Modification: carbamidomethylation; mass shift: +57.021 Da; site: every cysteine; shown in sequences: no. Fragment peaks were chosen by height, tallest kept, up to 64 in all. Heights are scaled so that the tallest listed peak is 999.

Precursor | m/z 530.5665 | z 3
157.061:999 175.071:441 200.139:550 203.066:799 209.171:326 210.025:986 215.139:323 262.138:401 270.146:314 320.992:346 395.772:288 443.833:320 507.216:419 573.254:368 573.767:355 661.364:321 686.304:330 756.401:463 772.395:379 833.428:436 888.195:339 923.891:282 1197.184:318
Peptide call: SDELNSSHNVMNDK, probability 90%
Mods: none; Formula: C62H100N20O27S; Monoisotopic mass: 1588.6787 Da; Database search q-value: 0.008; Observed mass: 1588.678 Da
Interpreted peaks:
ion	m/z
b2	203.066
a2	175.071
y4	507.216
y2	262.138
y10^2	573.254

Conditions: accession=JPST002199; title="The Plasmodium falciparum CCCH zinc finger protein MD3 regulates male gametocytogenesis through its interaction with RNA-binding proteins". The study asks how the CCCH zinc finger protein MD3 controls male gametocyte development in Plasmodium falciparum. Proximity labelling (BioID) of MD3 in gametocytes, followed by mass spectrometry of the biotinylated proteins, was used to map its interaction network. Conditions of this sample: organism: Plasmodium falciparum. Enzyme used for proteolysis: trypsin. Tandem mass spectra were obtained by HCD.